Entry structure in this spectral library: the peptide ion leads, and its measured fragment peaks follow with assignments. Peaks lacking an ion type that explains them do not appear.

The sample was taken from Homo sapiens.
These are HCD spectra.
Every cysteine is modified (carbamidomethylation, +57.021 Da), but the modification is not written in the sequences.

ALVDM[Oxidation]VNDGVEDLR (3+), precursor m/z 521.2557
102.055  7 = immonium E | 157.133  50 = a2 | 175.118  26 = y1 | 185.128  31 = b2 | 230.076  4 = int ND |
263.069  16 = int DM[Oxidation] | 288.202  100 = y2 | 362.137  18 = int VDM[Oxidation] | 399.221  4 = b4 | 403.228  16 = y3 |
514.259  6 = y4-H2O | 532.272  59 = y4 | 546.255  7 = b5 | 631.342  11 = y5 | 688.360  23 = y6 |
803.385  13 = y7 | 917.430  13 = y8 | 1016.492  5 = y9
Confidence in the match: 0.99